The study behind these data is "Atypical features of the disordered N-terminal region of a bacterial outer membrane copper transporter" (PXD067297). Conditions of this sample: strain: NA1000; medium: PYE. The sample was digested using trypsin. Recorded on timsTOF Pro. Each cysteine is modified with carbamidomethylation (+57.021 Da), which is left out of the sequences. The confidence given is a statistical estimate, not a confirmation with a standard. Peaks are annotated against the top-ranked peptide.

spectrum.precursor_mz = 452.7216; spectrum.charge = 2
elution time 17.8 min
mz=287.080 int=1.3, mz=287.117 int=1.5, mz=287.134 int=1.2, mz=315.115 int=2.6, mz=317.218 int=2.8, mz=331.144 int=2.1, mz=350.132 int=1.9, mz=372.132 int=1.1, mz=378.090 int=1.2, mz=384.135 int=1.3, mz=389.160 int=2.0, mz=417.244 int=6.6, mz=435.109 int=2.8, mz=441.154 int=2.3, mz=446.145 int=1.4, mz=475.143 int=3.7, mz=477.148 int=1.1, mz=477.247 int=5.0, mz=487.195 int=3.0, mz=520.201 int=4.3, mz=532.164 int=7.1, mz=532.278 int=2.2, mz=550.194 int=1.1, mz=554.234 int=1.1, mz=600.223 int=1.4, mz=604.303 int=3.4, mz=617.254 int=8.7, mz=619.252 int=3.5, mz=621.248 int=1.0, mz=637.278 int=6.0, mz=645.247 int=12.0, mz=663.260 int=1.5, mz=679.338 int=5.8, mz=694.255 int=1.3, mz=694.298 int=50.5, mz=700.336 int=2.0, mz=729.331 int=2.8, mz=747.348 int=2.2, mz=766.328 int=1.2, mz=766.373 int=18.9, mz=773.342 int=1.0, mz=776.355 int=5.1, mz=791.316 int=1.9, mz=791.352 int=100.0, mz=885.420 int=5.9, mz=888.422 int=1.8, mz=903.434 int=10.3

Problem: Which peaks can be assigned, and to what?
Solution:
  791.352 y7
  694.298 y6
  645.247 b6
  617.254 a6
  532.164 internal PGCCG
  637.278 y5
  477.247 y4
  475.143 internal PGCC
  317.218 y3
  435.109 internal GCCG
  331.144 internal CGI
  378.090 internal GCC

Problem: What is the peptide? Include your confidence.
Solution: LPGCCGIK
Confidence: 99%
Looks chimeric with: HSFDLER, charge 2, m/z 452.22; its peaks: y3 417.244, b4 487.195, y5 679.338, y6 766.373